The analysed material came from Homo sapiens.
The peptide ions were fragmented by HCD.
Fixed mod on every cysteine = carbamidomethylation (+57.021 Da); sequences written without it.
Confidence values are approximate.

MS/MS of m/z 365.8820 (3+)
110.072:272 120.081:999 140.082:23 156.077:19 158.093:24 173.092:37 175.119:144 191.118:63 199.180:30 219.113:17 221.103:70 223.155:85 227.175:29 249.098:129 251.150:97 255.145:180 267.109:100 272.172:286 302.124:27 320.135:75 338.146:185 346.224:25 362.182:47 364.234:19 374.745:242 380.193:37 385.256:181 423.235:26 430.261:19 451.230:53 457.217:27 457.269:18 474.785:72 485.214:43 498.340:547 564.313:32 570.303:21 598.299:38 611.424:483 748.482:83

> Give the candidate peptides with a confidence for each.
FAEHLLIPR (0.99)

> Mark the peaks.
175.119 y1+ +R
272.172 y2+ +P
385.256 y3+ +I
498.340 y4+ +L
611.424 y5+ +L
748.482 y6+ +H
374.745 y6++
474.785 y8++ +AE
219.113 b2+ +FA
485.214 b4+ +EH
598.299 b5+ +L
158.093 y1-NH3+
255.145 y2-NH3+
430.261 y7-H2O++
191.118 a2+
457.217 a4+
570.303 a5+
199.180 LL-CO internal
223.155 HL-CO internal
227.175 LL internal
249.098 EH-H2O internal
251.150 HL internal
267.109 EH internal
320.135 AEH-H2O internal
338.146 AEH internal
362.182 EHL-H2O internal
364.234 HLL internal
380.193 EHL internal
451.230 AEHL internal
110.072 Imm-H
120.081 Imm-F

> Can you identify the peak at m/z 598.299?
mz=598.299; ion=b5+; description=the first 5 residues (FAEHL), charge 1+

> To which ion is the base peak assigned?
m/z 120.081 represents Imm-F, namely the immonium ion of phenylalanine.

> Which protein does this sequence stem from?
Vitamin K-dependent protein Z (PROZ, P22891), residues 287 to 295.